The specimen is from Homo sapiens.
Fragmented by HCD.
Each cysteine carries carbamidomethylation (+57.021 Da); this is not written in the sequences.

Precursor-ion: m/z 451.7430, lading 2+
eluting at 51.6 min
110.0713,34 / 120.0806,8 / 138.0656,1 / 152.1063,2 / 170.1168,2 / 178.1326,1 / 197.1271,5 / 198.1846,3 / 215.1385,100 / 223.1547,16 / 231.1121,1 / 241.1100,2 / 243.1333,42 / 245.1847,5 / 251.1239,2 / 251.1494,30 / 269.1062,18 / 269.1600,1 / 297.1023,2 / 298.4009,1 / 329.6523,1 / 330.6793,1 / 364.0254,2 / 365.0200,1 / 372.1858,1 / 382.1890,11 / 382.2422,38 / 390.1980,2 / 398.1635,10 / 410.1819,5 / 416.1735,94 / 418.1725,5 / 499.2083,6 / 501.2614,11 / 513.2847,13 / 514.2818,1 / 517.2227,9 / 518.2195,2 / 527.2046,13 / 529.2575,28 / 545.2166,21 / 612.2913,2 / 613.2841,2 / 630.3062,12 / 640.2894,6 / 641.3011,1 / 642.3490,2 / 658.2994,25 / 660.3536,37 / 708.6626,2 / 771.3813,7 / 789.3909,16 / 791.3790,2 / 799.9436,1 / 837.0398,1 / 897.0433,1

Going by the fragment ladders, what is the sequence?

The 2+ precursor at m/z 451.7430 corresponds to a neutral mass of 901.471 Da.

y series from the C-terminal end, starting value H2O + H+ (19.018):
y2 245.1847: +226.1669 = a mass that would fit L/I + L/I
y3 382.2422: +137.0575 = H
y4 513.2847: +131.0425 = M
y5 660.3536: +147.0689 = F
y6 789.3909: +129.0373 = E
Final y -> MH+: 113.09 = L/I

b ladder, read from the N-terminal end, beginning with a proton (1.007):
b2 243.1333: +242.1260 = maybe E + L/I, or K + N; order not shown
b3 390.1980: +147.0647 = F
b5 658.2994: +268.1014 = maybe H + M; order not shown
b6 771.3813: +113.0819 = L/I
Going from the last b ion to the whole peptide (MH+ minus water): 113.09 = L/I

The match is the peptide LEFMHIL. Its calculated mass is 901.473 Da. The steps do not tell L from I, so the letters chosen there are not shown by the ladders.

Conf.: 0.99
Peaks accounted for: immonium H at 110.0713; immonium F at 120.0806; a2 at 215.1385; HI-CO internal at 223.1547; MH-CO internal at 241.1100; b2 at 243.1333; y2 at 245.1847; HI internal at 251.1494; MH internal at 269.1062; b5²⁺ at 329.6523; y5²⁺ at 330.6793; b3-H2O at 372.1858; MHI internal at 382.1890; y3 at 382.2422; b3 at 390.1980; FMH internal at 416.1735; y4 at 513.2847; FMHI internal at 529.2575; EFMH internal at 545.2166; a5 at 630.3062; b5-H2O at 640.2894; b5 at 658.2994; y5 at 660.3536; b6 at 771.3813; y6 at 789.3909